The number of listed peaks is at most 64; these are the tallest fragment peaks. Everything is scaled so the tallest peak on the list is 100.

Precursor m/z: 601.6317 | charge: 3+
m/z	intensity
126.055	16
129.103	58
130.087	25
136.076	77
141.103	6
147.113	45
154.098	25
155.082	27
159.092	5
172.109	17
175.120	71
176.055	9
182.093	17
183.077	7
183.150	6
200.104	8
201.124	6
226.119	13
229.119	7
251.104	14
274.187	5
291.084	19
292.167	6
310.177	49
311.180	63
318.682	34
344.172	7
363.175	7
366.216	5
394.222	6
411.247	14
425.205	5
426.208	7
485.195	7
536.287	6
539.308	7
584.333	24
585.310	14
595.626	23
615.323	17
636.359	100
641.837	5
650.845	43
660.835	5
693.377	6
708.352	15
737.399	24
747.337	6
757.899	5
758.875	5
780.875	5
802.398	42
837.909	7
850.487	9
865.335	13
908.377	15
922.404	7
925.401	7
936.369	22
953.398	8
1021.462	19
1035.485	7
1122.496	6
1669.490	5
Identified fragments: nothing assigned
Best candidate: no reliable match
Observed mass: 1801.873 Da

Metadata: Material from Homo sapiens was analysed. The study maps YAP residues phosphorylated by the kinase TAK1. Flag-tagged YAP was immunoprecipitated from HEK293T cells co-transfected with HA-tagged wild-type TAK1 or a kinase-dead TAK1 mutant, and its phosphorylation sites were compared by LC-MS/MS. Experimental condition: strain: HEK293T; material: cells; genotype: Flag-YAP with HA-TAK1 kinase-dead overexpression; extract: anti-Flag immunoprecipitate (YAP). Enzymatic digestion was performed using trypsin. Fragmentation by HCD; spectra measured on LTQ Orbitrap Elite.